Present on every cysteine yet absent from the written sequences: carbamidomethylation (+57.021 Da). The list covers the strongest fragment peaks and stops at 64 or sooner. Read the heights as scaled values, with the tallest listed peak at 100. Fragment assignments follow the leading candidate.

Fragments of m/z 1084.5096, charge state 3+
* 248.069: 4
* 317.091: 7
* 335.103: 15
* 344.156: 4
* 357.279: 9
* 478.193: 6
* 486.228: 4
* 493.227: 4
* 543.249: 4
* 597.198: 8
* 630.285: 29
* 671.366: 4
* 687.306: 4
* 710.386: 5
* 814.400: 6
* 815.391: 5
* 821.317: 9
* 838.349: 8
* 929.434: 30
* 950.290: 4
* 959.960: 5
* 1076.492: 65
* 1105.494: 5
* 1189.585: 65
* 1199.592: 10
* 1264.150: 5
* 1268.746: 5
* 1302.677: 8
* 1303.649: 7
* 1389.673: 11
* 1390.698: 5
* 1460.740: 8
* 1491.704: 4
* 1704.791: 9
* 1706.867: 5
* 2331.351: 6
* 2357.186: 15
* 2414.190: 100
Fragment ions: b2 248.07, b3-H2O 317.09, b3 335.10, int(TQN) 344.16, int(SFDQ) 478.19, y4 486.23, y5 543.25, b5 597.20, y6 630.29, y8 814.40, b7-NH3 821.32, b7 838.35, y9 929.43, y10 1076.49, b10 1105.49, y11 1189.59, y24^2 1264.15, y12 1302.68, y13 1389.67, y14 1460.74, y16 1704.79, y22 2357.19, y23 2414.19
ID: CSSFDQIGPITQNVEDASILFDAISGHDSK
How sure: 0.50
Also possible: CSSFDQIGPITQNVEDASLLFDAISGHDSK (confidence 0.50)
The I/L forms fit the peaks equally well.

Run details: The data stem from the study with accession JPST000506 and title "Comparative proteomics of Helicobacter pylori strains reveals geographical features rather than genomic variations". Recorded for this sample: organism: Helicobacter pylori. Digestion protease: trypsin.